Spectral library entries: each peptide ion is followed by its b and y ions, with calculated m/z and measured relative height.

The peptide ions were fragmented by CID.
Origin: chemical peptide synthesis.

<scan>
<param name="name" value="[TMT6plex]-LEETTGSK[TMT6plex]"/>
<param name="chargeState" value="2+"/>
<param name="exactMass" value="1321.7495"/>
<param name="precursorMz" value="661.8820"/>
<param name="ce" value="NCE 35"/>
<mass_to_charge>343.2543 361.7159 376.2757 463.3078 472.2969 490.7585 520.3292 601.3395 621.3769 702.3871 722.4246 803.4348 851.4672 860.4563 947.4883 980.5098</mass_to_charge>
<intensity>52 4 100 26 87 22 61 83 100 26 65 39 96 4 43 96</intensity>
<label>"b(1)" "y(5)^2" "y(1)" "y(2)" "b(2)" "y(7)^2" "y(3)" "b(3)" "y(4)" "b(4)" "y(5)" "b(5)" "y(6)" "b(6)" "b(7)" "y(7)"</label>
</scan>

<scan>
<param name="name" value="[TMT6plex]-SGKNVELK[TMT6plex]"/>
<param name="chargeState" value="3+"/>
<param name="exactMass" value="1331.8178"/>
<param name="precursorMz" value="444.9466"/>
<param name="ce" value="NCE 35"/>
<mass_to_charge>245.1835 251.6630 308.6844 309.7048 358.2186 359.2390 376.2757 416.2605 422.7399 479.2820 480.3080 489.3598 502.3187 508.8187 616.3616 618.4024 715.4300 717.4708</mass_to_charge>
<intensity>1 1 11 3 65 30 44 5 45 15 10 68 13 2 7 100 4 2</intensity>
<label>"y(2)^2" "b(3)^2" "b(4)^2" "y(3)^2" "b(5)^2" "y(4)^2" "y(1)" "y(5)^2" "b(6)^2" "b(7)^2" "y(6)^2" "y(2)" "b(3)" "y(7)^2" "b(4)" "y(3)" "b(5)" "y(4)"</label>
</scan>

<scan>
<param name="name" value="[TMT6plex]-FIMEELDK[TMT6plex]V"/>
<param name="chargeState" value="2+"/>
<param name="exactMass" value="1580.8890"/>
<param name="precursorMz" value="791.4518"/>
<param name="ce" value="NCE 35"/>
<mass_to_charge>377.2386 416.7525 475.3441 481.2738 490.3227 590.3711 603.3361 621.3632 703.4551 732.9123 750.4058 832.4977 879.4484 961.5403 992.5324 1092.5808 1107.5593 1205.6649</mass_to_charge>
<intensity>27 1 85 2 20 15 8 12 16 100 27 13 17 14 8 29 85 23</intensity>
<label>"b(1)" "y(5)^2" "y(2)" "y(6)^2" "b(2)" "y(3)" "y(8)^2" "b(3)" "y(4)" "b(8)^2" "b(4)" "y(5)" "b(5)" "y(6)" "b(6)" "y(7)" "b(7)" "y(8)"</label>
</scan>

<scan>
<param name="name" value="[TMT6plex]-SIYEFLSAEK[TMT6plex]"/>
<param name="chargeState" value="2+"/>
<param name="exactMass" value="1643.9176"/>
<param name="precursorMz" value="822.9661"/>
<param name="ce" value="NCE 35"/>
<mass_to_charge>317.2022 376.2757 388.7394 430.2863 505.3183 576.3555 593.3496 608.3266 663.3875 664.8686 722.3922 776.4716 869.4606 923.5400 982.5447 1052.5825 1069.5768 1140.6139 1215.6459 1269.6565 1328.7300</mass_to_charge>
<intensity>19 100 4 26 35 25 21 4 80 19 58 64 47 45 37 25 16 9 40 40 13</intensity>
<label>"b(1)" "y(1)" "y(5)^2" "b(2)" "y(2)" "y(3)" "b(3)" "y(8)^2" "y(4)" "y(9)^2" "b(4)" "y(5)" "b(5)" "y(6)" "b(6)" "y(7)" "b(7)" "b(8)" "y(8)" "b(9)" "y(9)"</label>
</scan>

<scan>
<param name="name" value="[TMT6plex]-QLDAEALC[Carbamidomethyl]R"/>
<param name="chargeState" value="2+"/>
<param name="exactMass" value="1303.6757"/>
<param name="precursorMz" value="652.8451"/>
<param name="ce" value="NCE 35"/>
<mass_to_charge>335.1496 358.2288 448.2337 471.3128 519.2708 586.3398 657.3769 719.3505 786.4195 834.3774 857.4566 947.4615 970.5406 1130.5713</mass_to_charge>
<intensity>2 21 2 9 40 100 4 99 35 14 21 24 22 9</intensity>
<label>"y(2)" "b(1)" "y(3)" "b(2)" "y(4)" "b(3)" "b(4)" "y(6)" "b(5)" "y(7)" "b(6)" "y(8)" "b(7)" "b(8)"</label>
</scan>

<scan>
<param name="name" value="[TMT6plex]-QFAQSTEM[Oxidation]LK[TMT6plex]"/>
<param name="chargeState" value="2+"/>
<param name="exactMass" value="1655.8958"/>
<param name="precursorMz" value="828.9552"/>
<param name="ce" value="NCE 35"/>
<mass_to_charge>358.2288 376.2757 477.2624 489.3598 505.2972 576.3343 636.3952 650.3444 704.3929 765.4378 791.4249 866.4855 892.4726 953.5175 1021.5152 1081.5760 1152.6132 1168.5505 1281.6346 1299.6816</mass_to_charge>
<intensity>87 100 25 34 66 96 43 4 100 28 49 30 23 60 83 43 45 21 53 75</intensity>
<label>"b(1)" "y(1)" "y(6)^2" "y(2)" "b(2)" "b(3)" "y(3)" "y(9)^2" "b(4)" "y(4)" "b(5)" "y(5)" "b(6)" "y(6)" "b(7)" "y(7)" "y(8)" "b(8)" "b(9)" "y(9)"</label>
</scan>

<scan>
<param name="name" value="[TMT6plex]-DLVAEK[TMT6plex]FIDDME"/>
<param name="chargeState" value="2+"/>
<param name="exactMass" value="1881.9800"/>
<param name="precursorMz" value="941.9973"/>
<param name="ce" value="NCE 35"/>
<mass_to_charge>345.1971 458.2812 557.3496 557.8472 628.3867 631.3815 687.9235 745.4370 757.4293 769.3073 802.9504 868.4707 1114.6873 1126.5652 1255.6078 1261.7556 1326.6449 1425.7133 1538.7974</mass_to_charge>
<intensity>7 7 13 3 4 12 11 63 7 1 100 15 2 5 2 2 8 3 3</intensity>
<label>"b(1)" "b(2)" "b(3)" "b(6)^2" "b(4)" "b(7)^2" "b(8)^2" "b(9)^2" "b(5)" "y(6)" "b(10)^2" "b(11)^2" "b(6)" "y(7)" "y(8)" "b(7)" "y(9)" "y(10)" "y(11)"</label>
</scan>

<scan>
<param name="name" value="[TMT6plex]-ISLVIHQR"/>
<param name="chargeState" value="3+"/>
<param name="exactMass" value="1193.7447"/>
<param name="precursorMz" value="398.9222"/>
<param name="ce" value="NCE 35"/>
<mass_to_charge>175.1190 220.6219 277.1639 303.1775 326.6981 343.2543 383.2401 426.7561 430.2863 440.2365 446.7945 510.8238 543.3704 553.3205 642.4388 652.3889 755.5228</mass_to_charge>
<intensity>14 42 36 34 14 3 12 2 13 100 10 12 69 58 73 5 18</intensity>
<label>"y(1)" "y(3)^2" "y(4)^2" "y(2)" "y(5)^2" "b(1)" "y(6)^2" "y(7)^2" "b(2)" "y(3)" "b(6)^2" "b(7)^2" "b(3)" "y(4)" "b(4)" "y(5)" "b(5)"</label>
</scan>

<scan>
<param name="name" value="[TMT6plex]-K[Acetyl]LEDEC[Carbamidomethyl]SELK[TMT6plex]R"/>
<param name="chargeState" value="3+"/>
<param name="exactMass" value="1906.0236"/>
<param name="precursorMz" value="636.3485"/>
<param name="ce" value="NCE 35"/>
<mass_to_charge>323.2341 379.2183 387.7554 400.2757 431.2714 511.2867 513.3598 567.2709 575.8080 642.4024 645.4609 688.3343 697.8428 754.3848 757.4293 861.5355 866.9632 886.4719 1046.5026 1133.5345 1262.5771</mass_to_charge>
<intensity>6 1 1 11 3 33 8 14 100 7 1 1 5 22 49 1 15 13 1 1 2</intensity>
<label>"y(3)^2" "b(4)^2" "y(4)^2" "b(1)" "y(5)^2" "y(6)^2" "b(2)" "b(7)^2" "y(7)^2" "b(3)" "y(3)" "b(9)^2" "y(9)^2" "y(10)^2" "b(4)" "y(5)" "b(10)^2" "b(5)" "b(6)" "b(7)" "b(8)"</label>
</scan>

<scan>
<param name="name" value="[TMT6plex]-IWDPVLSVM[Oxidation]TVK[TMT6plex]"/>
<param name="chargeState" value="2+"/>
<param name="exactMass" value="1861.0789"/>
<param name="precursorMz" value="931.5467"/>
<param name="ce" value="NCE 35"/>
<mass_to_charge>343.2543 376.2757 475.3441 529.3336 576.3918 644.3605 723.4272 822.4957 840.4817 909.5276 953.5658 1022.6118 1040.5978 1121.6802 1139.6663 1218.7329 1286.7017 1333.7599 1486.8177 1519.8391</mass_to_charge>
<intensity>8 8 3 6 3 100 3 3 5 8 6 5 3 3 2 56 1 5 4 8</intensity>
<label>"b(1)" "y(1)" "y(2)" "b(2)" "y(3)" "b(3)" "y(4)" "y(5)" "b(5)" "y(6)" "b(6)" "y(7)" "b(7)" "y(8)" "b(8)" "y(9)" "b(9)" "y(10)" "b(11)" "y(11)"</label>
</scan>